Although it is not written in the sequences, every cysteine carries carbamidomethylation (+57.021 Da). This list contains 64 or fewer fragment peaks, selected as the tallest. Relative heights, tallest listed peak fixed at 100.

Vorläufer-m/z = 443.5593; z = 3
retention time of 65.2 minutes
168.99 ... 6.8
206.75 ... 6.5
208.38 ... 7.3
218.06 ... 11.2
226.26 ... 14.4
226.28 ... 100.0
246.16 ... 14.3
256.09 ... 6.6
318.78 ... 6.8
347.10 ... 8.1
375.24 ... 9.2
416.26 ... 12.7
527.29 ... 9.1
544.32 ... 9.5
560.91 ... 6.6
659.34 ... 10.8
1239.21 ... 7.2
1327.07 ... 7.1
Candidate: GCELPLDQAVAR
ID confidence: high
Modified residues: only the fixed ones
Chemical formula: C55H93N17O19S
Calculated mass: 1327.6554 Da
Mass error: +0.5 ppm
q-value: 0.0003
Explained peaks:
246.16 y_2
416.26 y_4
218.06 b_2
659.34 y_6
544.32 y_5
527.29 y_5-NH3
347.10 b_3

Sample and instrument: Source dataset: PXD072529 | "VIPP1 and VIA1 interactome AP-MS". Species in the dataset: Synechocystis sp. PCC 6803 and Chlamydomonas reinhardtii. Digitonin lysis, anti-VIPP1 (Protein A Dynabeads) or anti-FLAG M2 immunoprecipitation, SDS-PAGE, in-gel reduction, alkylation and trypsin digestion; nano-LC C18 with Orbitrap Exploris 480 FAIMS DDA or Orbitrap Astral DIA. The sample: extract: co-immunoprecipitation eluate, in-gel trypsin digest. Protease: trypsin. Fragmentation used: HCD.